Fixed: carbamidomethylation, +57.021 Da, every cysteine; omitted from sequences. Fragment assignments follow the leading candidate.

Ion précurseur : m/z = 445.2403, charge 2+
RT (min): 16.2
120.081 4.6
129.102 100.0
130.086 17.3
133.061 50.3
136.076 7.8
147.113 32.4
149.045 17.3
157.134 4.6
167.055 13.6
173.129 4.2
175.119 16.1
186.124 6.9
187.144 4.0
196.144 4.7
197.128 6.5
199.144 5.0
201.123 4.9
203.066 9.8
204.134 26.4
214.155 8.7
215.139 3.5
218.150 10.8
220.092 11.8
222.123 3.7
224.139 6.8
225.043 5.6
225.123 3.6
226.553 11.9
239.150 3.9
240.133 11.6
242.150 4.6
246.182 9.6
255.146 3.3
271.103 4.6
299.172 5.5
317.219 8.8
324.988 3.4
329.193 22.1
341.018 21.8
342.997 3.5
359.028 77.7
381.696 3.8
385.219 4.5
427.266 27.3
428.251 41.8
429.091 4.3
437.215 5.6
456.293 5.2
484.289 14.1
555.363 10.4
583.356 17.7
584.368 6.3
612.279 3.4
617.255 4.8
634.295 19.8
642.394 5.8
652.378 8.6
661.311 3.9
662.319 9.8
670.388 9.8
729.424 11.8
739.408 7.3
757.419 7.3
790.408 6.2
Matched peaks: 133.061 (y1 +N) | 220.092 (y2 +S) | 790.408 (y7) | 385.219 (b3 +VRE) | 484.289 (b4 +V) | 583.356 (b5 +V) | 670.388 (b6 +S) | 757.419 (b7 +S) | 203.066 (y2-NH3) | 239.150 (b2-NH3) | 652.378 (b6-H2O) | 739.408 (b7-H2O) | 456.293 (a4) | 555.363 (a5) | 642.394 (a6) | 729.424 (a7)
Proposed sequence: VREVVSSN - very high, 99%
PTMs: none | Chemical formula: C36H64N12O14 | Precursor mass error: -0.5 ppm | Bond coverage: 6 of 7 | Taxon: Fervidobacterium pennivorans | Peptide ends: one end was not made by the enzyme

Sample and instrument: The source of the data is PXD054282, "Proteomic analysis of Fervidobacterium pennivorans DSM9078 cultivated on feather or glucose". The material is from Fervidobacterium pennivorans DSM 9078. Sample details: strain: DSM 9078; genome: CP003260. Digestion of the proteins employed trypsin. The instrument in this experiment was Orbitrap Exploris 480.